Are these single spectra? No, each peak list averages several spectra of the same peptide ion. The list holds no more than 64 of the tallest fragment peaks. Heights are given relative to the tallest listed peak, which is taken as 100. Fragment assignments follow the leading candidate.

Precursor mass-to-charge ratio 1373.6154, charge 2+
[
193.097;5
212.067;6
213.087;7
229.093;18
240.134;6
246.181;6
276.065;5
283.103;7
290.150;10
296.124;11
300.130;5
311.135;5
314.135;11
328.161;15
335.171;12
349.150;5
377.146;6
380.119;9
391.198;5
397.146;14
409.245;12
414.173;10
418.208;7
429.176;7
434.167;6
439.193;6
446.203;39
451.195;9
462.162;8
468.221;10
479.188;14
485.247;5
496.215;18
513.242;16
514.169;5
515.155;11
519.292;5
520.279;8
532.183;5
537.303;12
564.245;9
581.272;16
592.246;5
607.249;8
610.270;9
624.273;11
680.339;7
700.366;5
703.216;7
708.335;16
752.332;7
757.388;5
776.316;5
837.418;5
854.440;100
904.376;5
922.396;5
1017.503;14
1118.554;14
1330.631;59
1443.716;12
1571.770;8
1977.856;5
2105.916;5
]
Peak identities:
| m/z | ion |
|---|---|
| 213.09 | internal-PD |
| 229.09 | internal-NN |
| 246.18 | y2 |
| 276.07 | internal-C(cam)D |
| 283.10 | b3-NH3 |
| 296.12 | internal-PDT-H2O |
| 300.13 | b3 |
| 314.14 | internal-PDT |
| 328.16 | internal-NNV |
| 349.15 | internal-GYQ |
| 391.20 | internal-QYV |
| 397.15 | b4-NH3 |
| 409.25 | y3 |
| 414.17 | b4 |
| 446.20 | internal-PGYQ |
| 485.25 | a5 |
| 496.22 | b5-NH3 |
| 513.24 | b5 |
| 519.29 | y4-H2O |
| 520.28 | y4-NH3 |
| 537.30 | y4 |
| 624.27 | b6-NH3 |
| 700.37 | y5 |
| 708.34 | internal-PGYQYV |
| 752.33 | b8-NH3 |
| 757.39 | y6 |
| 837.42 | y7-NH3 |
| 854.44 | y7 |
| 1017.50 | y8 |
| 1118.55 | y9 |
| 1330.63 | y11 |
| 1443.72 | y12 |
| 1571.77 | y14 |
| 1977.86 | y17 |
| 2105.92 | y19 |
Candidate: GQNNVQGAC(cam)DMGALPDTYPGYQYVK, 99%
Calculated monoisotopic mass: 2745.2163 Da | Bonds covered: 16 of 24 | Protein match: Formate dehydrogenase H (fdhF, P07658) | Residues: 334-358 | Residues the ladder does not order: G1-N3, G7-A8, C9-M11, G12-A13, P15-D16, V24-K25

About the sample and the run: Sample species: Escherichia coli. MS2 fragmentation method: HCD.